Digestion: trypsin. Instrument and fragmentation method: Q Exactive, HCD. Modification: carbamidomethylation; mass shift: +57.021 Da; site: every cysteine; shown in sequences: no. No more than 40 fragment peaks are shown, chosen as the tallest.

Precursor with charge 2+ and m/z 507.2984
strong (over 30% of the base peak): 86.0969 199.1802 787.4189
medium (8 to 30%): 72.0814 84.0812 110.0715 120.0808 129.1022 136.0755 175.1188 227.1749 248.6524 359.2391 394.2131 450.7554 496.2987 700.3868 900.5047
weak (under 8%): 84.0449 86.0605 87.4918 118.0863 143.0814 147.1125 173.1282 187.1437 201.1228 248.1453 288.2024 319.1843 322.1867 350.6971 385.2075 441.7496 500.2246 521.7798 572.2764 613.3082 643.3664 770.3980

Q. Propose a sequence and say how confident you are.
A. LLSGFHALR
Confidence in the match: confident, 99%

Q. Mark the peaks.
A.
| m/z | ion |
|---|---|
| 86.10 | immonium L/I |
| 110.07 | immonium H |
| 120.08 | immonium F |
| 173.13 | internal LS-28 |
| 175.12 | y1 |
| 199.18 | a2 |
| 201.12 | internal LS |
| 227.17 | b2 |
| 248.65 | y4^2+ |
| 288.20 | y2 |
| 322.19 | y5^2+ |
| 350.70 | y6^2+ |
| 359.24 | y3 |
| 385.21 | y7-18^2+ |
| 394.21 | y7^2+ |
| 441.75 | y8-18^2+ |
| 450.76 | y8^2+ |
| 496.30 | y4 |
| 643.37 | y5 |
| 700.39 | y6 |
| 770.40 | y7-17 |
| 787.42 | y7 |
| 900.50 | y8 |

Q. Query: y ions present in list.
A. y1, y2, y3, y4, y5, y6, y7 and y8.

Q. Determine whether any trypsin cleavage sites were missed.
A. None present.

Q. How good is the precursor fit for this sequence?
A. The calculated m/z is 507.2982, so the error is +0.4 ppm.